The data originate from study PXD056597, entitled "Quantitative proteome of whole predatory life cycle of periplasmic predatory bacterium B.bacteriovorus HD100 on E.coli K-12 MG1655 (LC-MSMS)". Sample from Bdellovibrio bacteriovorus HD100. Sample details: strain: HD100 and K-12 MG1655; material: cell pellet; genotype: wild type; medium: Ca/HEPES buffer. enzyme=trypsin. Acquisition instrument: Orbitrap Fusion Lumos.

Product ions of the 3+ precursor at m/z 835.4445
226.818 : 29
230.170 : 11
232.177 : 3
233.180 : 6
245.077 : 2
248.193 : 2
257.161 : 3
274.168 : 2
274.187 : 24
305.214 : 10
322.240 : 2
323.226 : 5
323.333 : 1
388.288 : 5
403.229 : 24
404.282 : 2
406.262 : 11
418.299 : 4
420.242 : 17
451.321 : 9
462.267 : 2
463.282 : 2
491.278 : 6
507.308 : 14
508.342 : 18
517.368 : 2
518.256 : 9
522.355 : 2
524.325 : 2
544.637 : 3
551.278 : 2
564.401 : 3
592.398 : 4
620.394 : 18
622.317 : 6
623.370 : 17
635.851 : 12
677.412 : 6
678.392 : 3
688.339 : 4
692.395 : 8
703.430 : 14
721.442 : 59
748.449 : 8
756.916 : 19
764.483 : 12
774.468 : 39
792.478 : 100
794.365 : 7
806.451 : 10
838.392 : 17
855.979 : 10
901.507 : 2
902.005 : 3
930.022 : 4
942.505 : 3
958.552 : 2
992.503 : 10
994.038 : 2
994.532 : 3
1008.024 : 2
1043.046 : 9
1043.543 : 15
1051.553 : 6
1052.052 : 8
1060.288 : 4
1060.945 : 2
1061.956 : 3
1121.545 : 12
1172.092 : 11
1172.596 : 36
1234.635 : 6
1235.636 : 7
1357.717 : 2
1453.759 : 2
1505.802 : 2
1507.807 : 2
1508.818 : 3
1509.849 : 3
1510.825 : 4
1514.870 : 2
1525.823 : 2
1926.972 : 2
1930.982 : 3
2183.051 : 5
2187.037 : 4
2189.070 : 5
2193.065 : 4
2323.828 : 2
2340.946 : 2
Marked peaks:
  257.161 y2-NH3
  274.187 y2
  305.214 whole tag
  403.229 y3
  420.242 b1
  463.282 a2
  491.278 b2
  518.256 y4
  622.317 b3
  635.851 b6(2+)
  692.395 b7(2+)
  756.916 b8(2+)
  794.365 y6
  806.451 b9(2+)
  838.392 b5
  855.979 b10(2+)
  992.503 y8
  994.038 b12(2+)
  994.532 b12(2+) 13C
  1043.046 y15(2+)
  1043.543 y15(2+) 13C
  1051.553 b13(2+)
  1052.052 b13(2+) 13C
  1121.545 y9
  1234.635 y10
  1235.636 y10 13C
Best match: [TMTpro]-DAMTDK[TMTpro]IEVVFEDEVR
Posterior probability: 0.99
Calculated monoisotopic mass: 2503.3125 Da; Precursor error: -0.3 ppm; Protein's organism: Bdellovibrio bacteriovorus; Order not fixed by the main ion series: T4-D5, F11-E12, V15-R16